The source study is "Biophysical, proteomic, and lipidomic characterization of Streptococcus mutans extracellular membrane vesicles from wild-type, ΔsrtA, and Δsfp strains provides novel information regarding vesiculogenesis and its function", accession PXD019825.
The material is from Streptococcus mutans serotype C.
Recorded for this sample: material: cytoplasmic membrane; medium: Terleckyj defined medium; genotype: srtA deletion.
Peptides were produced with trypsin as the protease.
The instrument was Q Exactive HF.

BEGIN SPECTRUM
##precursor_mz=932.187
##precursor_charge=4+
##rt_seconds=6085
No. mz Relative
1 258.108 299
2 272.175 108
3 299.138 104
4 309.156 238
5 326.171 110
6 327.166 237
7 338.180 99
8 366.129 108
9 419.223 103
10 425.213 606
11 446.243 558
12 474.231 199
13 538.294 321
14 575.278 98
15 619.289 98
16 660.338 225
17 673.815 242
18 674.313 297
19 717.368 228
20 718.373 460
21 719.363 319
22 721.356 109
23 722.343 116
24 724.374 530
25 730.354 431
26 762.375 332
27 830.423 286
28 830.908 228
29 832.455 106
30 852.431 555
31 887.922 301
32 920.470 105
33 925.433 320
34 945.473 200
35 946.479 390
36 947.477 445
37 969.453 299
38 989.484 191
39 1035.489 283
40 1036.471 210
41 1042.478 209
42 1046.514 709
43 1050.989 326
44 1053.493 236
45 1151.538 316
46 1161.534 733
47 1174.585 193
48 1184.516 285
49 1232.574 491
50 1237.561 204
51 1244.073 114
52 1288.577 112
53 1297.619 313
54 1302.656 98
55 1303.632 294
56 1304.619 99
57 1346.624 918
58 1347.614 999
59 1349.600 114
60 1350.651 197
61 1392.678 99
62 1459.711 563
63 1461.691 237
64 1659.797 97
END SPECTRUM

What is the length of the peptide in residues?
32 residues.

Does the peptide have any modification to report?
None.

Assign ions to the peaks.
338.180 y2+ +YR, 425.213 y3+ +S, 538.294 y4+ +I, 724.374 y5+ +W, 852.431 y6+ +Q, 989.484 y7+ +H, 1046.514 y8+ +G, 1161.534 y9+ +D, 1232.574 y10+ +A, 1346.624 y11+ +N, 673.815 y11++, 1459.711 y12+ +L, 730.354 y12++, 1659.797 y14+ +SI, 830.423 y14++, 887.922 y15++ +D, 969.453 y16++ +Y, 1050.989 y17++ +Y, 1244.073 y21++, 721.356 y12-H2O++, 1042.478 y17-NH3++, 258.108 b3-H2O+, 309.156 int(PTQ-H2O), 327.166 int(PTQ), 366.129 int(YDS), 474.231 int(PTQF), 575.278 int(PTQFT), 722.343 int(PTQFTF), 674.313 y11++ isotope

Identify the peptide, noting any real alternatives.
TSSPTQFTFNKGESIYYDSILNADGHQWISYR, probability 90%

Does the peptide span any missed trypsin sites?
Yes, 1; the enzyme did not cut after K11.

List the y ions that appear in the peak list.
y2, y3, y4, y5, y6, y7, y8, y9, y10, y11, y12, y14, y15, y16, y17 and y21.

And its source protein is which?
GBS Bsp-like repeat-containing protein (IGS65_004940, A0AAX1K053), residues 672 to 703 (not unique: other genes encoding it, 4).

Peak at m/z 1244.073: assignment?
That peak, m/z 1244.073, is y21++: the last 21 residues (GESIYYDSILNADGHQWISYR), charge 2+.